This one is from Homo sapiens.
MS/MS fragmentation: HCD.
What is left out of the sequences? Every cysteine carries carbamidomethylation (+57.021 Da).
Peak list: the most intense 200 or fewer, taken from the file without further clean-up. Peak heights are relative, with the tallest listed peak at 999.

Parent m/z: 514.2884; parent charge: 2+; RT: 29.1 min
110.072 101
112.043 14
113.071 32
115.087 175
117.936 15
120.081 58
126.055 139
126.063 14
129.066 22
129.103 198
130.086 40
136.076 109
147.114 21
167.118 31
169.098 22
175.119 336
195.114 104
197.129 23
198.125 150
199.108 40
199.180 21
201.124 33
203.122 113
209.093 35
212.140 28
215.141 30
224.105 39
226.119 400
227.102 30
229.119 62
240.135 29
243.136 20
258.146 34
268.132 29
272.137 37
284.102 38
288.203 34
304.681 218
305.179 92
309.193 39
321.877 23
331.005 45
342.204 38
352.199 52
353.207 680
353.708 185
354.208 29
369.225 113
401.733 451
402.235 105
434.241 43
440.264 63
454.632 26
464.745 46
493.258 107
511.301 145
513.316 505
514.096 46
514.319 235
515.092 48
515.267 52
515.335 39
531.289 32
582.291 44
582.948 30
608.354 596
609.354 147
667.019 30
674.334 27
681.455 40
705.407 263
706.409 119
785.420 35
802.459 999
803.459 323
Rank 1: PQPPPAAPPR, firm, 99%
Mods: none; Theoretical neutral mass: 1026.5611 Da; Mass error: +1.2 ppm; Explained intensity: 65%; Bond coverage: 7 of 9; Measured neutral mass: 1026.562 Da
Identified fragments:
y1 175.119
y3 369.225
y4 440.264
y5 511.301
y6 608.354
y6^2 304.681
y7 705.407
y7^2 353.207
y8 802.459
y8^2 401.733
b2 226.119
y3-NH3 352.199
b2-NH3 209.093
a2 198.125
internal PP-CO 167.118
internal PA 169.098
internal PP 195.114
internal PAA 240.135
internal PPPAA 434.241
y6^2 M+1 305.179
y7^2 M+1 353.708
y7^2 M+2 354.208
y8^2 M+1 402.235
y6 M+1 609.354
y7 M+1 706.409
y8 M+1 803.459